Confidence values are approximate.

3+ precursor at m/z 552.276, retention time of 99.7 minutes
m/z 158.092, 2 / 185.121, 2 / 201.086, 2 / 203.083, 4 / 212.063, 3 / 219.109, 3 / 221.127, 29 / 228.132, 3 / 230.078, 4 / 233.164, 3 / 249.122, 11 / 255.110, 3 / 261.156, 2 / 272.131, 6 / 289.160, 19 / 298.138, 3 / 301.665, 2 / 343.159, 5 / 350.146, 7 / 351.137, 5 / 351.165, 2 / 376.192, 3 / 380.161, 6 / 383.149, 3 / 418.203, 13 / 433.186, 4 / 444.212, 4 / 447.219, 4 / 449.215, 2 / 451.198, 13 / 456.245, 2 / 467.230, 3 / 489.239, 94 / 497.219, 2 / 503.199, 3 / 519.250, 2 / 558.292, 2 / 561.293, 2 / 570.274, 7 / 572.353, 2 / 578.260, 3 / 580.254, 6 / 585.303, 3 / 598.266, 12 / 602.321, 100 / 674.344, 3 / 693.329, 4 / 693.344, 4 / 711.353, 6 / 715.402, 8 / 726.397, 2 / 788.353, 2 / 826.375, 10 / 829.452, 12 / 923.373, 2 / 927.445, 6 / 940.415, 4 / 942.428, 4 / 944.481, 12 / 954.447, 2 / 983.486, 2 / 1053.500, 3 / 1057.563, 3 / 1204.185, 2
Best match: TFMAFLDNLLAENR - near certain
Chemical formula: C74H115N19O22S
Theoretical neutral mass: 1653.8185 Da
Backbone bonds with an ion: 11 of 13
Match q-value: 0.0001
Observed mass: 1653.806 Da
Order not shown by the fragments: T1-F2, N13-R14
Matched peaks: 158.092 (y(1)-17), 201.086 (int. AE), 203.083 (int. MA), 219.109 (int. AF), 221.127 (a(2)), 228.132 (int. NL), 233.164 (int. FL-28), 249.122 (b(2)), 261.156 (int. FL), 272.131 (y(2)-17), 289.160 (y(2)), 301.665 (y(5)^2+), 343.159 (int. LDN), 380.161 (b(3)), 418.203 (y(3)), 433.186 (b(4)-18), 447.219 (int. AFLD), 451.198 (b(4)), 456.245 (int. LDNL), 489.239 (y(4)), 497.219 (int. FMAF), 570.274 (a(5)), 580.254 (b(5)-18), 585.303 (y(5)-17), 598.266 (b(5)), 602.321 (y(5)), 693.344 (b(6)-18), 711.353 (b(6)), 715.402 (y(6)), 826.375 (b(7)), 829.452 (y(7)), 927.445 (y(8)-17), 940.415 (b(8)), 944.481 (y(8)), 1053.500 (b(9)), 1057.563 (y(9))

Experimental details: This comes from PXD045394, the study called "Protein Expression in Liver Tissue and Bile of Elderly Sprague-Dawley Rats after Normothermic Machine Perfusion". The biological material was derived from Rattus norvegicus. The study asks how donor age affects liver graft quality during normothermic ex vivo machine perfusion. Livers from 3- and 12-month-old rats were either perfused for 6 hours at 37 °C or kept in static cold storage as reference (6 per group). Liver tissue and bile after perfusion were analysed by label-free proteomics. Sample details: strain: Sprague-Dawley; material: liver tissue. Enzyme: trypsin. The mass spectrometer used for acquisition was impact II.